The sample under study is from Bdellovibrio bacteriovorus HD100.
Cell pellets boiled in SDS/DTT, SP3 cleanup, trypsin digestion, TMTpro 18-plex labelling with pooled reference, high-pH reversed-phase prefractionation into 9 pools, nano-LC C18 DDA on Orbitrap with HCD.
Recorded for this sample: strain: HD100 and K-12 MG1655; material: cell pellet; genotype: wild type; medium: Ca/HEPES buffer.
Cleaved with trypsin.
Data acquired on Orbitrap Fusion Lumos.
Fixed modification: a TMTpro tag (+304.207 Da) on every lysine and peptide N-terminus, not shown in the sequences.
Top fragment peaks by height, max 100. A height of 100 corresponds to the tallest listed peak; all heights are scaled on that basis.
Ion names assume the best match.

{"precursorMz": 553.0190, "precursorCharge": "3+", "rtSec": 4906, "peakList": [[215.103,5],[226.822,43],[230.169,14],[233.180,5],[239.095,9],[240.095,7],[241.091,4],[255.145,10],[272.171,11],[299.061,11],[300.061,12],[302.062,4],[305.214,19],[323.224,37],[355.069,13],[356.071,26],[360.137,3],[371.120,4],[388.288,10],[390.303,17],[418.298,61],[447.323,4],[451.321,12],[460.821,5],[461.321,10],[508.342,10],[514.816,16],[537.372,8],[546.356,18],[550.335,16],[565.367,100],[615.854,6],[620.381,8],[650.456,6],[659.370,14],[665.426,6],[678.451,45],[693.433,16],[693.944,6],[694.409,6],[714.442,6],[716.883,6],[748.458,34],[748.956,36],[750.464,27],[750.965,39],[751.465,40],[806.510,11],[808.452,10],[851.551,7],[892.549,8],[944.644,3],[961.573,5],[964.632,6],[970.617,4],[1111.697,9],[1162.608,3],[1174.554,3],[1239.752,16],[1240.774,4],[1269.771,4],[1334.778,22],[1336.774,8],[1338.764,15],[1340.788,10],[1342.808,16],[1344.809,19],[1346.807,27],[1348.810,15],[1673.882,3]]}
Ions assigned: 255.145 = y2-NH3 | 272.171 = y2 | 305.214 = whole tag | 390.303 = a1 | 418.298 = b1 | 546.356 = b2 | 620.381 = y7++ | 665.426 = a3 | 693.433 = b3 | 806.510 = b4 | 851.551 = y4 | 964.632 = y5 | 1111.697 = y6 | 1239.752 = y7
Peptide candidates: {"LQFLFKPR": "98%"}
PTMs: only the fixed ones | Theoretical neutral mass: 1656.0372 Da | Share of listed intensity explained: 20% | Protein match: Exonuclease (B9G79_03145, A0A1Z3N582) | Neutral mass: 1656.035 Da